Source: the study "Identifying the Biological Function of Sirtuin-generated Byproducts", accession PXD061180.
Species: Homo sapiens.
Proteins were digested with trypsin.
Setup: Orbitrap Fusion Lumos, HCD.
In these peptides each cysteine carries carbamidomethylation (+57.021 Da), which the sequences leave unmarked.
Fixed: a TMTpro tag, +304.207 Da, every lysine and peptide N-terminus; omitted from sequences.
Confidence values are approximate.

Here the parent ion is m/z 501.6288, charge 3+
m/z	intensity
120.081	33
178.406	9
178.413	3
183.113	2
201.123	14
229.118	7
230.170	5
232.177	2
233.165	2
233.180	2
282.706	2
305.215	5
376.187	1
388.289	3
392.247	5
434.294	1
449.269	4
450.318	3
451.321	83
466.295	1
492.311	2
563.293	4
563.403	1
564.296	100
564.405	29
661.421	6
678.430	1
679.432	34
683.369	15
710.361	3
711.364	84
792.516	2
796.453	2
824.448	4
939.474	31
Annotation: imm. F at 120.08, LD-CO internal at 201.12, LD internal at 229.12, y2++ at 282.71, tag ion at 305.22, DFL internal at 376.19, b1 at 392.25, y1-NH3 at 434.29, b2 at 449.27, y1 at 451.32, b3 at 564.30, y2 at 564.41, y3-H2O at 661.42, y3 at 679.43, a4 at 683.37, b4 at 711.36, y4 at 792.52, a5 at 796.45, b5 at 824.45, b6 at 939.47
Peptide call: SGDFLDLK
Conf.: very high, 99%
Modifications: only the fixed ones | Elemental formula: C56[13C]14H113N11[15N]4O20 | Precursor error: +0.6 ppm | Bond coverage: 7 of 7 | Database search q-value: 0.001 | Protein: Jupiter microtubule associated homolog 1 (JPT1, Q9UK76) | Cleavage: one end was not made by the enzyme